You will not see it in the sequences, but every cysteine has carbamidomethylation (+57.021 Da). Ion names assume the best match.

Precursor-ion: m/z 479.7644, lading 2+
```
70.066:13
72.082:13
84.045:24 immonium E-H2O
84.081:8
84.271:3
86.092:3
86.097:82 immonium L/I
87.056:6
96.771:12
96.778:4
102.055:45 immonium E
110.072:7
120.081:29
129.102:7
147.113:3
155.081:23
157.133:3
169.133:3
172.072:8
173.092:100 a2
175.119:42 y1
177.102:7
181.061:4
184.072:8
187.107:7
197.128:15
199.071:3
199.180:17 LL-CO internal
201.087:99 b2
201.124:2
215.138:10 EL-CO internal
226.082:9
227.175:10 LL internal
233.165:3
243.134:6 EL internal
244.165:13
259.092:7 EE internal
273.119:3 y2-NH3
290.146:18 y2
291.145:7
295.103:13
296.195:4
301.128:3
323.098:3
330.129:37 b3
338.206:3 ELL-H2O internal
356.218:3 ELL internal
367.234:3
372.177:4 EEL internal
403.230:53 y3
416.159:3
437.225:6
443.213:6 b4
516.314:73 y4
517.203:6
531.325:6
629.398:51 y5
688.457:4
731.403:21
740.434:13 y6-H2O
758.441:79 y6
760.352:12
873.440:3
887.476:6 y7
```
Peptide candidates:
1. AEELLIDR - 99%
Elemental formula: C41H71N11O15
Calculated mass: 957.5131 Da
Mass error: +1.2 ppm
Bond coverage: 7 of 7
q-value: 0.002
Specificity: one end was not made by the enzyme

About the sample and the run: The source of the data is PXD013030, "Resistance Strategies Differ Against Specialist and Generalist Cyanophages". The study examines how naturally resistant marine Synechococcus cyanobacteria resist infection by specialist and generalist cyanophages, and whether resistance acts outside the cell (blocking entry) or inside it (arrest during infection). Proteomics was run on cyanobacterial cultures infected with cyanophages, plus an uninfected culture. The sample: organism: Synechococcus; treatment: cyanophage infection. Peptides were produced with trypsin as the protease. Run on Q Exactive, fragmented with HCD.